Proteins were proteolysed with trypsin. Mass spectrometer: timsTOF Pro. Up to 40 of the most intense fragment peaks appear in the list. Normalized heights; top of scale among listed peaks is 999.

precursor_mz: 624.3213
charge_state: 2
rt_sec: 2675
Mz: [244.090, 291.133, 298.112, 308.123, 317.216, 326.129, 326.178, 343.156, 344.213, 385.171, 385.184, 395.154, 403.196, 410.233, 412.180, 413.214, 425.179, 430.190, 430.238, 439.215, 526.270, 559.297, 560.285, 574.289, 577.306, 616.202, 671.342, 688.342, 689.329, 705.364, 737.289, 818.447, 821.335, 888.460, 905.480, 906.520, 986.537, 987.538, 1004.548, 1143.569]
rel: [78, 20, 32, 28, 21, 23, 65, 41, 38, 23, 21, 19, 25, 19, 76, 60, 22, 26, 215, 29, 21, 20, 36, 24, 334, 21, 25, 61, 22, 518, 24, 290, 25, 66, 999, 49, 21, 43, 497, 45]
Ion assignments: 430.24 [y4] | 577.31 [y5 +F] | 705.36 [y6 +Q] | 818.45 [y7 +L] | 905.48 [y8 +S] | 1004.55 [y9 +V] | 244.09 [b2 +NE] | 343.16 [b3 +V] | 430.19 [b4 +S] | 326.18 [y3-NH3] | 413.21 [y4-NH3] | 559.30 [y5-H2O] | 560.29 [y5-NH3] | 688.34 [y6-NH3] | 888.46 [y8-NH3] | 986.54 [y9-H2O] | 326.13 [b3-NH3] | 412.18 [b4-H2O] | 403.20 [int FSPA]
Candidate: NEVSLQFSPAR (0.99)
Modified residues: none
Error: -2.0 ppm
Explained intensity: 86%
Source protein: Alpha-2-macroglobulin (LOC113115116, A0A6P6QYB1)
Location: 570-580
Order not fixed by the main ion series: N1-E2, S8-R11